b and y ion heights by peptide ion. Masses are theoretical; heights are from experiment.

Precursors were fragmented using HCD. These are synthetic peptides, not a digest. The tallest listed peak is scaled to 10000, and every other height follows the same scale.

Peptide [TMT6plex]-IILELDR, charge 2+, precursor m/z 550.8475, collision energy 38
{175.119, 10000} y1
{290.146, 500} y2
{343.254, 3799} b1
{403.230, 2200} y3
{456.338, 3601} b2
{532.273, 400} y4
{569.422, 2700} b3
{645.357, 1000} y5
{698.465, 5098} b4
{758.441, 2800} y6
{811.549, 900} b5
{926.576, 2900} b6

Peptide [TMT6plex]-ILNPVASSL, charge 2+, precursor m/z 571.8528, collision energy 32
{132.102, 600} y1
{219.134, 1899} y2
{306.166, 500} y3
{343.254, 500} b1
{456.338, 700} b2
{570.381, 10000} b3
{573.324, 100} y6
{667.434, 300} b4
{766.502, 2000} b5
{837.540, 2000} b6
{924.572, 700} b7
{1011.604, 100} b8

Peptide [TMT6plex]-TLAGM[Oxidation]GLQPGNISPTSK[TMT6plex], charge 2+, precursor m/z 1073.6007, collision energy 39
{331.218, 4900} b1
{376.276, 3201} y1
{444.302, 4800} b2
{463.308, 2800} y2
{515.339, 3999} b3
{564.355, 600} y3
{572.361, 3301} b4
{661.408, 10000} y4
{719.396, 700} b5
{748.440, 4700} y5
{776.417, 1000} b6
{861.524, 1500} y6
{889.501, 900} b7
{975.567, 700} y7
{1017.560, 1100} b8
{1032.589, 600} y8
{1129.641, 5200} y9
{1257.700, 300} y10
{1427.806, 400} y12

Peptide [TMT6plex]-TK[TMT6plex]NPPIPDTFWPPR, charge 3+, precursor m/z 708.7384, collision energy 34
{175.119, 700} y1
{272.172, 200} y2
{331.218, 400} b1
{344.742, 1100} b2^2
{369.224, 2500} y3
{401.763, 10000} b3^2
{450.289, 5698} b4^2
{498.816, 1000} b5^2
{508.253, 500} y8^2
{555.358, 7300} b6^2
{661.398, 2500} b8^2
{688.476, 200} b2
{702.372, 400} y5
{711.922, 900} b9^2
{785.456, 900} b10^2
{802.519, 1899} b3
{803.420, 2600} y6
{878.495, 300} b11^2
{897.499, 200} y13^2
{918.447, 400} y7
{975.548, 200} b13^2
{1015.500, 4099} y8
{1109.708, 400} b6
{1128.584, 200} y9
{1225.636, 600} y10
{1322.689, 600} y11
{1436.732, 100} y12

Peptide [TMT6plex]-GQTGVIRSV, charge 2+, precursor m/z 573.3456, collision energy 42
{118.086, 617} y1
{205.118, 2098} y2
{287.192, 2098} b1
{361.219, 988} y3
{415.250, 2593} b2
{471.290, 3457} b7^2
{474.303, 864} y4
{514.806, 988} b8^2
{516.298, 1605} b3
{630.393, 1235} y6
{672.388, 10000} b5
{731.441, 988} y7
{785.472, 2098} b6
{859.500, 370} y8

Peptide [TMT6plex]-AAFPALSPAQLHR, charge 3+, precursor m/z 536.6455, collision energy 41
{175.119, 2000} y1
{301.207, 1200} b1
{312.178, 700} y2
{312.682, 100} y5^2
{361.209, 700} y6^2
{372.244, 4099} b2
{425.262, 700} y3
{519.313, 10000} b3
{553.320, 1100} y4
{616.366, 900} b4
{624.358, 1801} y5
{687.403, 4800} b5
{721.410, 3201} y6
{800.487, 300} b6
{808.442, 1400} y7
{887.519, 100} b7
{921.526, 400} y8
{992.564, 100} y9

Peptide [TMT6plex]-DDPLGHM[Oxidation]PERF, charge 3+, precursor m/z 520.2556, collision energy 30
{166.086, 215} y1
{274.645, 107} y4^2
{322.187, 538} y2
{345.197, 430} b1
{348.163, 215} y5^2
{416.692, 1720} y6^2
{432.724, 4409} b6^2
{445.203, 1290} y7^2
{460.224, 10000} b2
{501.745, 323} y8^2
{506.242, 2795} b7^2
{548.283, 5483} y4
{550.271, 5376} y9^2
{557.277, 1290} b3
{619.290, 107} b9^2
{670.361, 860} b4
{695.318, 1290} y5
{727.382, 2473} b5
{832.377, 107} y6
{864.441, 107} b6
{889.398, 430} y7

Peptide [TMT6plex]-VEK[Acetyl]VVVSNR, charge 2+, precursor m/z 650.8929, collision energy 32
{175.119, 10000} y1
{289.162, 1400} y2
{329.239, 8398} b1
{364.231, 1200} b4^2
{376.194, 2500} y3
{413.765, 700} b5^2
{458.281, 4600} b2
{463.300, 300} b6^2
{574.331, 2000} y5
{628.387, 4600} b3
{673.399, 1899} y6
{727.455, 4500} b4
{826.524, 3101} b5
{843.505, 1400} y7
{925.592, 1300} b6
{972.547, 1700} y8
{1012.624, 200} b7

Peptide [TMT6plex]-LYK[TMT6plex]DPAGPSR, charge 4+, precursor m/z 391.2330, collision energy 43
{175.119, 7700} y1
{180.106, 1100} y3^2
{262.151, 1801} y2
{292.661, 600} y6^2
{359.204, 2100} y3
{416.225, 10000} y4
{432.291, 2000} b3^2
{487.262, 5801} y5
{489.805, 6802} b4^2
{506.318, 1500} b2
{584.315, 5200} y6

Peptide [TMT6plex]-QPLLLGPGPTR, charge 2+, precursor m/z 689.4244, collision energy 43
{175.119, 3201} y1
{276.167, 100} y2
{358.229, 10000} b1
{373.219, 700} y3
{430.241, 300} y4
{455.282, 1000} b2
{527.294, 1400} y5
{568.366, 2400} b3
{584.315, 1600} y6
{681.450, 1801} b4
{697.399, 800} y7
{794.534, 400} b5
{810.483, 600} y8
{851.555, 500} b6
{923.567, 400} y9
{1020.620, 2300} y10

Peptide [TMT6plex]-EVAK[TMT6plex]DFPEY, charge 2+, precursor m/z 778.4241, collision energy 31
{359.213, 1000} b1
{408.177, 1100} y3
{443.792, 400} b4^2
{458.281, 700} b2
{501.305, 10000} b5^2
{529.318, 400} b3
{555.245, 500} y4
{574.839, 3799} b6^2
{623.366, 800} b7^2
{687.887, 3899} b8^2
{886.576, 200} b4
{1001.603, 1700} b5
{1027.530, 400} y6
{1098.567, 700} y7
{1148.672, 1100} b6
{1197.635, 800} y8

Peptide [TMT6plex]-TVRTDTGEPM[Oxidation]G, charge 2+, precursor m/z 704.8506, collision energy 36
{223.075, 1500} y2
{320.127, 7402} y3
{331.218, 600} b1
{401.735, 7002} b5^2
{430.286, 400} b2
{452.258, 500} b6^2
{480.769, 1000} b7^2
{545.291, 10000} b8^2
{586.387, 200} b3
{593.817, 4700} b9^2
{607.239, 200} y6
{667.335, 800} b10^2
{802.462, 1300} b5
{903.510, 100} b6
{960.531, 600} b7
{1089.574, 4600} b8

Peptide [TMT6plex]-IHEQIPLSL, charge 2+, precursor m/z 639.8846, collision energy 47
{110.071, 2300} Imm-H
{132.102, 1400} y1
{219.134, 2500} y2
{332.218, 300} y3
{343.254, 10000} b1
{369.211, 9902} b4^2
{425.753, 300} b5^2
{429.271, 400} y4
{480.313, 9702} b2
{609.356, 9102} b3
{737.414, 4399} b4
{850.498, 400} b5